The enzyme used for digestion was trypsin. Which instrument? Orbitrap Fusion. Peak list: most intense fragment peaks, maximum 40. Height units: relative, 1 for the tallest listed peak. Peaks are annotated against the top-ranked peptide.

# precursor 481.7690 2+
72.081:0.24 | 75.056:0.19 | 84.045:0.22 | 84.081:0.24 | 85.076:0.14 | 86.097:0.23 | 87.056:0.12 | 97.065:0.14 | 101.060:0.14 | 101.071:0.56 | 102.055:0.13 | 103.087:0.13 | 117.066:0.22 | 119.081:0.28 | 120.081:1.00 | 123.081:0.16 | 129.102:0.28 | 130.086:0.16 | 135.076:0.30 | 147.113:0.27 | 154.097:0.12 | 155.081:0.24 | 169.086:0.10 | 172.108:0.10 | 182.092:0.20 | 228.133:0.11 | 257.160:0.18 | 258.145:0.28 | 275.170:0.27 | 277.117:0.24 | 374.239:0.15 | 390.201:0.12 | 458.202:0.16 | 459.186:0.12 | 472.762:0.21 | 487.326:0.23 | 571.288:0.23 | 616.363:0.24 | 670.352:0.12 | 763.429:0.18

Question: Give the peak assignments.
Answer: 72.08: imm(V) | 84.05: imm(E-H2O) | 84.08: imm(K-NH3) | 86.10: imm(L/I) | 101.07: a1 | 102.06: imm(E) | 120.08: imm(F) | 129.10: y1-H2O | 130.09: y1-NH3 | 147.11: y1 | 172.11: a2 | 182.09: b2-H2O | 228.13: internal VQ | 257.16: y2-H2O | 258.15: y2-NH3 | 275.17: y2 | 277.12: internal FE | 374.24: y3 | 390.20: internal FEL | 458.20: b4-H2O | 459.19: b4-NH3 | 472.76: prec-H2O(2+) | 487.33: y4 | 571.29: b5-H2O | 616.36: y5 | 670.35: b6-H2O | 763.43: y6

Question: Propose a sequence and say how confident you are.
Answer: QAFELVQK, 99%

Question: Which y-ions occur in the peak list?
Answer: y1, y2, y3, y4, y5 and y6.

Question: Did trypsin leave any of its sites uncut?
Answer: Missed sites: 0.

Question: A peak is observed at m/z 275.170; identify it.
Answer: The m/z 275.170 peak is y2, meaning the last 2 residues (QK), charge 1+.

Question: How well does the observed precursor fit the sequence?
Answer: Theoretical m/z = 481.7689, thus error = +0.2 ppm.